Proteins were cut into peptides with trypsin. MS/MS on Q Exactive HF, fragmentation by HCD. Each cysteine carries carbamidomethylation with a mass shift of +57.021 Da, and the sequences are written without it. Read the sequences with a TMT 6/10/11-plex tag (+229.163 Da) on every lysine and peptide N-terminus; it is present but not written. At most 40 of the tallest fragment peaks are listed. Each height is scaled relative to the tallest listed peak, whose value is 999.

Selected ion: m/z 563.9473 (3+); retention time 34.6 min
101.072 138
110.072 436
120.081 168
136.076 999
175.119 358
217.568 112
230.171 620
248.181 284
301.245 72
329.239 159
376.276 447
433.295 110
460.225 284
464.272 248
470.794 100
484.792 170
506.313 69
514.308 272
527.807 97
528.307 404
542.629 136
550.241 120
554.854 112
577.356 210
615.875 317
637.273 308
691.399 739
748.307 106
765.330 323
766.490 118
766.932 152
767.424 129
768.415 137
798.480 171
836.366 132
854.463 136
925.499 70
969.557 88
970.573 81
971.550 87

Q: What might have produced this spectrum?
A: SFLNYAQSSQCR
Confidence: near certain, 99%
Other possibilities: none close

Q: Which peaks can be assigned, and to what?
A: 136.08 imm Y, 691.40 b4, 230.17 intact tag, 175.12 y1, 765.33 y6, 637.27 y5, 464.27 b2, 577.36 b3, 120.08 imm F, 101.07 imm Q, 854.46 b5, 836.37 y7, 550.24 y4, 748.31 y6-NH3, 925.50 b6

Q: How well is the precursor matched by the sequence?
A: Theoretical m/z = 563.9454, thus error = +3.4 ppm.

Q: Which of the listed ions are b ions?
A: b2, b3, b4, b5 and b6.

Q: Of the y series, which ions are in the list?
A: y1, y4, y5, y6 and y7.